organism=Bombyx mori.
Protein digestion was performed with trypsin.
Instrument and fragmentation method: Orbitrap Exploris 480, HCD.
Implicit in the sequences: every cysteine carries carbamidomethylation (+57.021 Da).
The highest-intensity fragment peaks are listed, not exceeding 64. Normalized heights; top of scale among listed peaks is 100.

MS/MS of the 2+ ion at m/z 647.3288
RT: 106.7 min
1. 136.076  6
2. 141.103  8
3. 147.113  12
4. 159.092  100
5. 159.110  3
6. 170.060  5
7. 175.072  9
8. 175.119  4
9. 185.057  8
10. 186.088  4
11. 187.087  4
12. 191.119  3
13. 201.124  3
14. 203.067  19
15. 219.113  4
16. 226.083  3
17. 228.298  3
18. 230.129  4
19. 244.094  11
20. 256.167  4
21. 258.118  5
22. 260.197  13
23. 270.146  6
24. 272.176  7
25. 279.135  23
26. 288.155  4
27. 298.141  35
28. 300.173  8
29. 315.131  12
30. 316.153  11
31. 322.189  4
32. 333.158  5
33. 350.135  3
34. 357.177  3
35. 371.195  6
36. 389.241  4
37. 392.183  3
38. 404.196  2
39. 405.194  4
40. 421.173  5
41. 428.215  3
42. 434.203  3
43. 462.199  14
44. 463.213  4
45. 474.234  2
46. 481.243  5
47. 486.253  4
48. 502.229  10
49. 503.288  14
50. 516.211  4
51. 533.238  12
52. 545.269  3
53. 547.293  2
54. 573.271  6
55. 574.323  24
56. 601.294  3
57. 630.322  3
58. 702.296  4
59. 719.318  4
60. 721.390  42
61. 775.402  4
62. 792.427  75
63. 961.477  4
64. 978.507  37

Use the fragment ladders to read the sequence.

The neutral mass is 1292.643 Da for the 2+ precursor at m/z 647.3288.

y ions read from the C-terminal end; the starting point is water plus a proton (19.018):
y1 147.113: +128.095 = K
y2 260.197: +113.084 = L/I
y3 389.241: +129.044 = E
y4 503.288: +114.047 = N
y5 574.323: +71.035 = A
y6 721.390: +147.067 = F
y7 792.427: +71.037 = A
y8 978.507: +186.080 = W
Whole peptide (MH+) minus the last y ion: 315.14 = a gap, left open

Take a proton (1.007) as the start and read the b series from the N-terminus:
b2 203.067: +202.060 = a gap consistent with A + M, or D + S
b3 316.153: +113.086 = L/I
b4 502.229: +186.076 = W
b5 573.271: +71.042 = A

What the steps support is [202.060 Da]LWAFANELK; they leave the rest open. Mass does not tell L from I, so L stands for either.

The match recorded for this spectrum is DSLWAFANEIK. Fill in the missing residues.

DS weighs 202.059, for the gap of 202.060.
The whole peptide comes to 1292.640 Da, against 1292.643 measured.

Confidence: very strong, 99%
Fragment assignments: 147.113 y1, 260.197 y2, 389.241 y3, 503.288 y4, 574.323 y5, 721.390 y6, 792.427 y7, 978.507 y8, 203.067 b2, 316.153 b3, 502.229 b4, 573.271 b5, 486.253 y4-NH3, 775.402 y7-NH3, 961.477 y8-NH3, 481.243 y8-NH3++, 185.057 b2-H2O, 298.141 b3-H2O, 175.072 a2, 288.155 a3, 474.234 a4, 186.088 AN internal, 191.119 AF-CO internal, 201.124 SL internal, 219.113 AF internal, 226.083 NE-H2O internal, 244.094 NE internal, 272.176 LW-CO internal, 300.173 LW internal, 315.131 ANE internal, 333.158 FAN internal, 357.177 NEI internal, 404.196 AFAN internal, 405.194 WAF internal, 428.215 ANEI internal, 462.199 FANE internal, 159.092 imm(W)